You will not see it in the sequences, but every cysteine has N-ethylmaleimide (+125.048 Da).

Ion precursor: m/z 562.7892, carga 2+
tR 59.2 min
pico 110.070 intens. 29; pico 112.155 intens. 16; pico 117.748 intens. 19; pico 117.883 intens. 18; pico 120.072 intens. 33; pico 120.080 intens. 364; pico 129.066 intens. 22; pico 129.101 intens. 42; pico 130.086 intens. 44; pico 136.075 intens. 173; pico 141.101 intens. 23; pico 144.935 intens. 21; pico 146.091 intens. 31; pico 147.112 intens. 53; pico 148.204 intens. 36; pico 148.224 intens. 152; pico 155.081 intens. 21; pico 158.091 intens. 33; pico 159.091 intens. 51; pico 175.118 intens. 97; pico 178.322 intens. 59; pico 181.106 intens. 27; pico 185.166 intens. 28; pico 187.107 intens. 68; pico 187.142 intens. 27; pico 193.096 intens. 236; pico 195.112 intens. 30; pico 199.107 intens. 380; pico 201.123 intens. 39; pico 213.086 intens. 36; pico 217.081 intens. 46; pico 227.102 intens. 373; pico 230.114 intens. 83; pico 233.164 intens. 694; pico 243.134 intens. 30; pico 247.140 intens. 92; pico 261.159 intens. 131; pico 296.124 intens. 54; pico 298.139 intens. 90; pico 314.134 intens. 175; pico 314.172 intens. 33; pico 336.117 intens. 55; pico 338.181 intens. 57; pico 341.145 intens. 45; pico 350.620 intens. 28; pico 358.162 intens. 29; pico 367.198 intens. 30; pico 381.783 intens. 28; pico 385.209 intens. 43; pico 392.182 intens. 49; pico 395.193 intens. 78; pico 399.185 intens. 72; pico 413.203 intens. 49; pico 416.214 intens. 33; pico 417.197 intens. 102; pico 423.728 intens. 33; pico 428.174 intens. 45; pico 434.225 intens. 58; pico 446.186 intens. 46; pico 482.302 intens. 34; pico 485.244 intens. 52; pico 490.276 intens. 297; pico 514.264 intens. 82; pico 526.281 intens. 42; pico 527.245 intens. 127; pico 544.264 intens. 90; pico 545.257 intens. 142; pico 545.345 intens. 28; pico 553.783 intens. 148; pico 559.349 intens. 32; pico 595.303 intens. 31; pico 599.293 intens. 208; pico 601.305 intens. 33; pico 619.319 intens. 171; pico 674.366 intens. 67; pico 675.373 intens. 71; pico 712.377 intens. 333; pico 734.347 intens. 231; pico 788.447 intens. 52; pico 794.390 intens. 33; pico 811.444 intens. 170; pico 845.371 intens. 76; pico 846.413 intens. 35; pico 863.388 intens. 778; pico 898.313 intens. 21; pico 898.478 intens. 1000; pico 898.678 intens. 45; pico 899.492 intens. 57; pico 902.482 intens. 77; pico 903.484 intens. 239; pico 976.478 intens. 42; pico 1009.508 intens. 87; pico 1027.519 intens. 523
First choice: PESVLNFYR, firm, 99%
Modifications: none
Molecular formula: C52H77N13O15
Monoisotopic mass: 1123.5662 Da
Error: -2.1 ppm
Matched intensity: 45%
Backbone bonds with an ion: 8 of 8
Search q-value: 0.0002
Neutral mass: 1123.564 Da
Order not fixed by the main ion series: none
Ion assignments: 175.118 [y1 +R], 338.181 [y2 +Y], 485.244 [y3 +F], 599.293 [y4 +N], 712.377 [y5 +L], 811.444 [y6 +V], 898.478 [y7 +S], 1027.519 [y8 +E], 514.264 [y8++], 227.102 [b2 +PE], 314.134 [b3 +S], 413.203 [b4 +V], 526.281 [b5 +L], 158.091 [y1-NH3], 1009.508 [y8-H2O], 296.124 [b3-H2O], 395.193 [b4-H2O], 199.107 [a2], 385.209 [a4], 553.783 [precursor-H2O++], 187.107 [int SV], 217.081 [int ES], 120.080 [imm. F], 136.075 [imm. Y]

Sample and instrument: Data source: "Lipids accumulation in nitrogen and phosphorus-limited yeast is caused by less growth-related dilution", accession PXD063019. Species in the dataset: Yarrowia lipolytica and Rhodotorula toruloides. Recorded for this sample: strain: IFO0880; material: cells; method: label-free data-dependent acquisition, Orbitrap Fusion Lumos. Proteins were cut into peptides with trypsin. The method of fragmentation was HCD.